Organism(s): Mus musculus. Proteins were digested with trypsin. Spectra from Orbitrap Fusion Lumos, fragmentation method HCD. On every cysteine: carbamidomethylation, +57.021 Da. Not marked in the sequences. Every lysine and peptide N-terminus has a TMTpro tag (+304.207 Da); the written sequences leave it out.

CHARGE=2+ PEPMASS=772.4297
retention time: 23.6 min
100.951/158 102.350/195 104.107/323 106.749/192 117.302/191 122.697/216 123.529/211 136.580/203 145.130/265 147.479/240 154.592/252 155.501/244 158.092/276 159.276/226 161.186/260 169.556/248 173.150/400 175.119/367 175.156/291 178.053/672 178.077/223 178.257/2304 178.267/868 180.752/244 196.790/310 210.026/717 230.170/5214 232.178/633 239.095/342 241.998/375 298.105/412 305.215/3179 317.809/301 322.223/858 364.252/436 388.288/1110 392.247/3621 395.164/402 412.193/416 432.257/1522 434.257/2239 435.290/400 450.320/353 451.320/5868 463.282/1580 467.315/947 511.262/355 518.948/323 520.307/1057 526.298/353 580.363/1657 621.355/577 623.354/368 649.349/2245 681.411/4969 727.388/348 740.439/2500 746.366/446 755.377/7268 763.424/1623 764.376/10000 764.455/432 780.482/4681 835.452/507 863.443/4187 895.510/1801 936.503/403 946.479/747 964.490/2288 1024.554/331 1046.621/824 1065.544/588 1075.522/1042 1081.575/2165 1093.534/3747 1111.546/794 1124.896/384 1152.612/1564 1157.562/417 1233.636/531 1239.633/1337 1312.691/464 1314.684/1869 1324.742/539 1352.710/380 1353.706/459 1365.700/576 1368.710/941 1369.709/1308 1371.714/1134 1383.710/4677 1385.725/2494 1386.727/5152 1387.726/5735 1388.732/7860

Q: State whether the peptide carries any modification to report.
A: Nope.

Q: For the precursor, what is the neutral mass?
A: The expression (m/z − 1.00728) × 2 evaluates to 1542.845 Da.

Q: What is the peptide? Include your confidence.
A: SAGEDVTEK
Match confidence: very strong, 99%

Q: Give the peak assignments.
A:
y1: 451.320
y2: 580.363
y3: 681.411
y4: 780.482
y5: 895.510
y6: 1024.554
y7: 1081.575
y8: 1152.612
b1: 392.247
b2: 463.282
b3: 520.307
b4: 649.349
b5: 764.376
b6: 863.443
b7: 964.490
b8: 1093.534
b5-18: 746.366
b7-18: 946.479
b8-18: 1075.522
a1: 364.252
a2: 435.290
a4: 621.355
a6: 835.452
a7: 936.503
a8: 1065.544
p-18^2: 763.424
whole tag: 305.215